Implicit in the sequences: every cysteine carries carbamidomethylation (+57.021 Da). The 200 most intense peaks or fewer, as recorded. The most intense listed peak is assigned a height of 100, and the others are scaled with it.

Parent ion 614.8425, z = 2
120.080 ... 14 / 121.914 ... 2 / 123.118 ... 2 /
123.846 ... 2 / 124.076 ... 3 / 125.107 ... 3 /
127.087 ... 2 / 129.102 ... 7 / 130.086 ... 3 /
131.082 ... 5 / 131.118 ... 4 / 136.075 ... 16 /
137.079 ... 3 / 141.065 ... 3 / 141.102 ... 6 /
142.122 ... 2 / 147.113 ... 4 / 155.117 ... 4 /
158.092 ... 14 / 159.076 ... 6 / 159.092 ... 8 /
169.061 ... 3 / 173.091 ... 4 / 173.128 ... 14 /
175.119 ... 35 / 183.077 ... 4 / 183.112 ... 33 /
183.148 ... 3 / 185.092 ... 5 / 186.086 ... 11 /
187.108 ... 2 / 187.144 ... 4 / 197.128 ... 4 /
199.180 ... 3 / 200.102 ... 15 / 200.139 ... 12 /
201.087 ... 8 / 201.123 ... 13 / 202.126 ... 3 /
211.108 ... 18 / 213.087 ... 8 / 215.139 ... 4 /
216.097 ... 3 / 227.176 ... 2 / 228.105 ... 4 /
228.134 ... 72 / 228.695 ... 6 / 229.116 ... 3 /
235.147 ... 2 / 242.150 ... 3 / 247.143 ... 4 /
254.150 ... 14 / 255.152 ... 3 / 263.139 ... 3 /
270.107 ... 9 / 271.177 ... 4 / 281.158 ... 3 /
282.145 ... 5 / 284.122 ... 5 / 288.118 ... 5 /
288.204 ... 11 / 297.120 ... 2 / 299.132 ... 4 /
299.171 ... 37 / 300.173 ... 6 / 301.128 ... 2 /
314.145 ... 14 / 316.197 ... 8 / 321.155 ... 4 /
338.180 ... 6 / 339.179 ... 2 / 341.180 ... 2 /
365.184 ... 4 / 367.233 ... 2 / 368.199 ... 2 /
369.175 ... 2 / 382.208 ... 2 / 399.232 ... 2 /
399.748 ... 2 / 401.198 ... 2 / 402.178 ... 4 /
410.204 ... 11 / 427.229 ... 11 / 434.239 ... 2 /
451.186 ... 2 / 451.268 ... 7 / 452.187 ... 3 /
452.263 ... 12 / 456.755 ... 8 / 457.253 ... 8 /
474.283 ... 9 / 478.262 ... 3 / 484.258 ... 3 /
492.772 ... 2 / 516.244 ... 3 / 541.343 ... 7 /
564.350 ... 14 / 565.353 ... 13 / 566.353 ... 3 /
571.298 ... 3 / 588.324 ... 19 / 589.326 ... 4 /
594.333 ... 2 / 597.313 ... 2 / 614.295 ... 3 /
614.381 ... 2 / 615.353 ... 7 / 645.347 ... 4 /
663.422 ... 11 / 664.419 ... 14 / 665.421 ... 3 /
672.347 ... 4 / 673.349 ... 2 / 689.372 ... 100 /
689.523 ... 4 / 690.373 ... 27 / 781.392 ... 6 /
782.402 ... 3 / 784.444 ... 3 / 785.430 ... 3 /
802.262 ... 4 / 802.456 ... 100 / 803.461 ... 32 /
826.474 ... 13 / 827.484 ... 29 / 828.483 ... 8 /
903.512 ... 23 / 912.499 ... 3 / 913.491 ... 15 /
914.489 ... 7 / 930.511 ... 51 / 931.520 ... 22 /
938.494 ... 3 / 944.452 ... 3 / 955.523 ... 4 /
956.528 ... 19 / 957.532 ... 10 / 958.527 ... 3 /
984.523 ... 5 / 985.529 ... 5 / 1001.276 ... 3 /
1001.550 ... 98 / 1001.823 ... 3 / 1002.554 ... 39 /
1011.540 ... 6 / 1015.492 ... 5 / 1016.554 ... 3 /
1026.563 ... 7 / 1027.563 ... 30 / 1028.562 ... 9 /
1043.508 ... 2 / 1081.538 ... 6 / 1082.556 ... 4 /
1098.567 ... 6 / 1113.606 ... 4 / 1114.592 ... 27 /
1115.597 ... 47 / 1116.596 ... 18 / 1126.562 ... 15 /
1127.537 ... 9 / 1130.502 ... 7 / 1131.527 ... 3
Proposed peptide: INAQITNWLR (0.99)
Molecular formula: C55H89N17O15
Order taken from the database: none
Peak labels: y1 = 175.119, y2 = 288.204, y3 = 474.283, y4 = 588.324, y5 = 689.372, y6 = 802.456, y7 = 930.511, y8 = 1001.550, y9 = 1115.597, b2 = 228.134, b3 = 299.171, b4 = 427.229, y1-NH3 = 158.092, y4-NH3 = 571.298, y5-NH3 = 672.347, y6-H2O = 784.444, y6-NH3 = 785.430, y7-H2O = 912.499, y7-NH3 = 913.491, y7-H2O++ = 456.755, y8-NH3 = 984.523, y9-NH3 = 1098.567, b2-NH3 = 211.108, b3-H2O = 281.158, b3-NH3 = 282.145, b4-NH3 = 410.204, a2 = 200.139, a3 = 271.177, a4 = 399.232, int NA = 186.086, int IT-CO = 187.144, int IT-H2O = 197.128, int AQ = 200.102, int IT = 215.139, int TN = 216.097, int QI = 242.150, int NW = 301.128, int NAQ = 314.145, int TNW = 402.178, Imm-W = 159.092, b3 isotope = 300.173, y7-H2O++ isotope = 457.253, y4 isotope = 589.326, y5-NH3 isotope = 673.349, y5 isotope = 690.373, y6 isotope = 803.461, y7-NH3 isotope = 914.489, y7 isotope = 931.520, y8-NH3 isotope = 985.529, y8 isotope = 1002.554, y9 isotope = 1116.596

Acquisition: The sample was digested using trypsin. Tandem mass spectra were obtained on Q Exactive HF by means of HCD fragmentation.